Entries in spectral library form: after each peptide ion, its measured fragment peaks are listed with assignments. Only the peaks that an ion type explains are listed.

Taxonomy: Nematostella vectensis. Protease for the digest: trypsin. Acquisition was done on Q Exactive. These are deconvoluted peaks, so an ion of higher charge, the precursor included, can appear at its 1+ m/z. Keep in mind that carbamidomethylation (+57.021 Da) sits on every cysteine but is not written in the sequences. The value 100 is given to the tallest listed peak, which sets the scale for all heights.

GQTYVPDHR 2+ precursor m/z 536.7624
	887.44 (27) (y7)
	786.39 (17) (y6)
	623.33 (13) (y5)
	524.26 (70) (y4)
	435.22 (8) (y7-H2O++)
	432.19 (4) (b4-H2O)
	312.18 (100) (y2)
	287.13 (17) (b3)
	270.11 (3) (b3-NH3)
	269.12 (12) (b3-H2O)
	186.09 (49) (b2)
	175.12 (14) (y1)
	169.06 (23) (b2-NH3)
	158.09 (2) (a2)
	136.08 (3) (immonium Y)
	110.07 (17) (immonium H)
	101.07 (13) (immonium Q)
	84.04 (24) (immonium Q-NH3)
Reliability: 99%

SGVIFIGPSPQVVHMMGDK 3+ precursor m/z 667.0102
	1642.80 (13) (y15)
	1495.74 (19) (y14)
	1382.65 (77) (y13)
	1325.63 (19) (y12)
	1228.59 (12) (y11)
	1182.65 (17) (b12)
	1141.55 (100) (y10)
	916.44 (12) (y8)
	817.37 (11) (y7)
	718.30 (13) (y6)
	581.24 (6) (y5)
	504.28 (11) (b5)
	486.27 (2) (b5-H2O)
	476.29 (2) (a5)
	450.20 (8) (y4)
	357.21 (8) (b4)
	329.22 (5) (a4)
	319.16 (5) (y3)
	244.13 (32) (b3)
	242.11 (3) (GPS internal)
	226.12 (8) (b3-H2O)
	147.11 (10) (y1)
	145.06 (2) (b2)
Reliability: 99%